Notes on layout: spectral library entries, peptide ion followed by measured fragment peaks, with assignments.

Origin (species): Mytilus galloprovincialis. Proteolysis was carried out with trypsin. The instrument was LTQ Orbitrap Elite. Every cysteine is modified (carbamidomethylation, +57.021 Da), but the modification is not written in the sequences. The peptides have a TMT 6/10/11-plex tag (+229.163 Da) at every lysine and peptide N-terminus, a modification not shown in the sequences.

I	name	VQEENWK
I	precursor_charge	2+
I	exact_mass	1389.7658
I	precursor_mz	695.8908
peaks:
101.071 1 imm. Q
132.142 3
159.092 4 imm. W
173.150 4
186.153 7
188.160 8
228.134 1
229.166 1
229.186 1
230.170 100 intact tag
241.082 2
244.093 1
253.242 68
253.254 73
257.256 62
257.268 67
258.109 2
259.262 82
261.268 78
273.135 2
301.244 22 a1
311.238 1
317.259 1
329.239 25 b1
330.270 2
349.305 2
351.311 4
370.124 1
376.276 16 y1
387.149 2 int QEE
429.304 3 a2
457.298 16 b2
481.268 1
483.183 1
501.193 1 int QEEN
558.346 8 a3
562.355 12 y2
572.338 1
586.340 14 b3
659.370 1 y3-NH3
676.399 9 y3
687.390 8 a4
715.382 15 b4
731.472 1
732.405 1
784.403 1
787.428 1 y4-H2O
801.431 6 a5
805.440 6 y4
809.450 1
829.425 17 b5
916.462 1
934.486 4 y5
987.513 5
1015.495 3
1033.520 2
1045.510 4 y6-NH3
1062.540 7 y6
1161.599 3
1187.615 1
1215.628 2
1216.608 4
1218.635 2
1219.614 2
1232.648 6
1233.647 20
1235.652 3
1236.658 15
1390.773 10 prec
$$$$
Confidence: 99%

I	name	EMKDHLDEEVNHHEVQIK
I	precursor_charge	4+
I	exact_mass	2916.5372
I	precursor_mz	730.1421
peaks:
110.071 100 imm. H
133.043 2
136.076 6
155.126 2
173.149 4
175.119 3
186.153 2
188.160 3
199.108 2
202.109 2
224.114 2 int NH-CO
227.103 3
230.170 34 intact tag
235.083 2
239.114 8 int HE-CO
247.131 4 int HH-CO
249.099 3 int HE-H2O
252.108 4 int NH
253.241 53
253.254 32
255.248 46
255.261 43
258.098 2
259.262 36
259.274 41
267.109 14 int HE
275.126 2 int HH
311.239 3
317.258 3
348.167 5
351.312 3
357.178 2 int EVQ
359.212 5 b1
366.177 5 int DHL
375.274 2
376.275 31 y1
423.259 2
445.734 3
486.254 2 b8+++
489.360 21 y2
491.797 3 y6++
494.232 2 int HEVQ
514.331 3
528.330 2
539.305 3
593.351 2
600.392 4 y3-NH3
617.419 26 y3
624.262 3
654.330 2
655.352 2 b7-H2O++
659.892 2
716.487 37 y4
791.392 5
805.406 3
806.418 5
827.518 3 y5-H2O
845.528 34 y5
847.524 3
885.955 2
893.286 2
929.424 2
946.484 2
954.483 5
962.534 34 b4
968.984 4
982.588 10 y6
1057.549 2
1071.582 2
1099.588 19 b5
1112.674 10
1170.576 3
1172.590 2
1183.699 11
1212.685 5 b6
1284.594 5
1300.639 5
1302.636 4
1303.660 7
1327.707 32 b7
1335.122 2
1430.661 2
1437.838 2
1456.745 16 b8
1459.788 10
1472.674 2
1557.357 2
1557.796 16 a9
1585.795 48 b9
1612.233 2
1643.775 4
1656.862 7 a10
1674.296 2
1684.863 17 b10
1752.813 2
1753.884 3
1798.902 38 b11
1802.558 2
1965.698 2
1988.323 2
$$$$
Confidence: 99%

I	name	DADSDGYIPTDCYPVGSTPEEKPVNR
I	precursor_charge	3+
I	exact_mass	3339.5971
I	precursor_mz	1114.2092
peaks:
102.780 4
106.336 5
108.784 3
116.811 4
121.451 4
136.076 32 imm. Y
139.271 4
140.655 4
140.819 4
146.216 4
150.280 4
159.226 5
161.291 4
167.906 4
169.134 5
174.260 4
175.182 4
175.249 4
183.203 4
183.665 4
184.311 4
186.418 4
197.129 7
198.408 4
201.627 5
203.653 4
211.743 5
230.171 22 intact tag
237.445 4
251.247 15
252.464 5
253.242 18
254.151 7 int PVG
255.249 21
255.261 20
257.256 22
257.267 11
261.268 12
272.773 4
274.903 6
282.396 4
292.161 4
296.122 4 int PTD-H2O
314.134 16 int PTD
328.647 6
336.490 4
341.671 5
345.197 11 b1
356.373 5
367.234 5
383.156 7
403.521 6
407.572 5
416.233 6 b2
446.171 11
468.310 5
485.283 5 y4
489.620 5
499.049 5
531.259 19 b3
614.160 7
618.290 8 b4
618.483 6
620.728 6
622.578 5
661.337 7
676.345 7
719.433 8
733.320 31 b5
790.342 50 b6
810.062 6
833.251 5
837.171 6
907.397 9
925.408 49 a7
949.495 9
953.405 100 b7
959.508 6
971.575 11 y6
1034.954 6
1039.493 9
1066.485 50 b8
1120.664 7
1197.666 11 y8
1239.614 8
1281.263 7
1295.614 8
1338.411 7
1351.150 8
1391.624 8
1424.868 7
1425.740 7 y11-NH3
1442.768 18 y11
1638.897 33 y13
1639.880 20
1967.116 10
$$$$
Confidence: 99%